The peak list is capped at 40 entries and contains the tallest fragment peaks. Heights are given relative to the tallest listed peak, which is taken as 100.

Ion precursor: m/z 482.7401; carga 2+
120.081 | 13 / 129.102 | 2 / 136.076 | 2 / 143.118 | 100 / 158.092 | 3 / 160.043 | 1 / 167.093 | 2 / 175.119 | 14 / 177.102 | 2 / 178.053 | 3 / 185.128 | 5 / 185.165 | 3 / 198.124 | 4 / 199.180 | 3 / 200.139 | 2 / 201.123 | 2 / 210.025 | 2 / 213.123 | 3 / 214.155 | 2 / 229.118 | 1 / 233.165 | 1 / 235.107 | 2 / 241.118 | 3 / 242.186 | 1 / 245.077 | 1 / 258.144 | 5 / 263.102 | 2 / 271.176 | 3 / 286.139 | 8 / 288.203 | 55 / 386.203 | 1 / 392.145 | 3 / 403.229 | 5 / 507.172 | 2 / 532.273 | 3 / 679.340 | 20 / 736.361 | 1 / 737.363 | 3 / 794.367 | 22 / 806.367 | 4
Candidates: {"(cam)-IDFEDIR": "90%"}
Calculated mass: 963.4662 Da
Matched intensity: 84%
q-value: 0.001
Fragment matches: 175.119 y1 | 288.203 y2 | 403.229 y3 | 532.273 y4 | 679.340 y5 | 794.367 y6 | 286.139 b2 | 158.092 y1-NH3 | 271.176 y2-NH3 | 386.203 y3-NH3 | 143.118 a1 | 258.144 a2 | 201.123 internal DI-CO | 229.118 internal DI | 235.107 internal DF-CO | 245.077 internal ED | 263.102 internal DF | 392.145 internal DFE | 507.172 internal DFED | 120.081 imm. F

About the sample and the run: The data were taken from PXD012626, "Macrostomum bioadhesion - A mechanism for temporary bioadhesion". Derived from Macrostomum lignano. The sample: strain: DV1; material: adhesive footprints. Digest: trypsin. The mass spectrometer used was Q Exactive, with HCD as the fragmentation method.